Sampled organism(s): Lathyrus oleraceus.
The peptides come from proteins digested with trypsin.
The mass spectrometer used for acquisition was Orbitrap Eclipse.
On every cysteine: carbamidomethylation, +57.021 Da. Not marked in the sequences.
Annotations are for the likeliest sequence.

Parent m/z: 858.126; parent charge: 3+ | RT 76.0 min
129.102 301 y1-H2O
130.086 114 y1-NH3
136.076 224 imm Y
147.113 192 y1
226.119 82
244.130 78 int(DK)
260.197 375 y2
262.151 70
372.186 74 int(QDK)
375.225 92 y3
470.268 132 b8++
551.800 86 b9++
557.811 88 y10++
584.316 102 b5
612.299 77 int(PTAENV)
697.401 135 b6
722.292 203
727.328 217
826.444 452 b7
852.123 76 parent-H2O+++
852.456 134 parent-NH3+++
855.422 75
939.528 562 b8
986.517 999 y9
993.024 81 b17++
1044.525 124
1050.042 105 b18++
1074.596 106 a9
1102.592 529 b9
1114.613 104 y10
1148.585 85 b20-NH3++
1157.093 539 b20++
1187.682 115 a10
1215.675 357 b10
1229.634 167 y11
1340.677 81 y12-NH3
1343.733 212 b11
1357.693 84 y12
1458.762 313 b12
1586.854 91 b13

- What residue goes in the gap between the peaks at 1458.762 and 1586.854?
  Gap: 128.092 | Match: lysine (K) | Residue mass: 128.095

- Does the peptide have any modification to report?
  No reportable modification.

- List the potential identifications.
  1. GRQEILELYLQDKPTAENVDIK, 99%

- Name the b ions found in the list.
  b5, b6, b7, b8, b9, b10, b11, b12, b13, b17, b18 and b20.

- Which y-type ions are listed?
  y1, y2, y3, y9, y10, y11 and y12.